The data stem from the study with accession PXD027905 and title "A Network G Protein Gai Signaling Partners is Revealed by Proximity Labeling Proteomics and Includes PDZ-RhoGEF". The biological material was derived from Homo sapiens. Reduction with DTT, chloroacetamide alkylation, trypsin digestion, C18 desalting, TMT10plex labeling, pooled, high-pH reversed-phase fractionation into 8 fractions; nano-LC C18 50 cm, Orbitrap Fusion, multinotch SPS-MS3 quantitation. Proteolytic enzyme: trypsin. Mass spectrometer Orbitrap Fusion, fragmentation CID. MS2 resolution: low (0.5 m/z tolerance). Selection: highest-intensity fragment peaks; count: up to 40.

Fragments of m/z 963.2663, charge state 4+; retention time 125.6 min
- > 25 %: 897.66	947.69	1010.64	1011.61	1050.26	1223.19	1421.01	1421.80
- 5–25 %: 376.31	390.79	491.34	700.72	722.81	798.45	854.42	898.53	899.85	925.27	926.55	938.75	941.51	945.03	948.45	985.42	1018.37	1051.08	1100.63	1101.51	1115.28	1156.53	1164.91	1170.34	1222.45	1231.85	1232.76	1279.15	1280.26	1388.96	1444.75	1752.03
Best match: [TMT6plex]-LPETQVLPGEIDETPLSK[TMT6plex]PGHDLASM[Oxidation]EDK[TMT6plex] - 0.99
PTMs: a TMT 6/10/11-plex tag on the N-terminus, a TMT 6/10/11-plex tag on K18, oxidation on M26 and a TMT 6/10/11-plex tag on K29
Formula: C160[13C]12H280N37[15N]3O56S
Precursor mass error: +0.9 ppm
Share of listed intensity explained: 75%
Bonds covered: 15 of 28
Protein: Protein AHNAK2 (AHNAK2, Q8IVF2)
Location: 5315-5343
Measured neutral mass: 3849.036 Da
Peaks accounted for: 376.31 (y(1)); 491.34 (y(2)); 700.72 (y(15)+++); 722.81 (y(11)++); 798.45 (b(5)); 854.42 (y(5)); 897.66 (b(6)); 898.53 (b(6) 13C); 899.85 (b(21)+++); 925.27 (b(15)++); 945.03 (y(13)++); 947.69 (y(22)+++); 985.42 (y(23)+++); 1010.64 (b(7)); 1011.61 (b(7) 13C); 1018.37 (y(24)+++); 1050.26 (y(15)++); 1100.63 (y(16)++); 1170.34 (y(28)+++); 1222.45 (y(18)++); 1279.15 (y(19)++); 1421.01 (y(22)++); 1444.75 (y(11)); 1752.03 (b(14))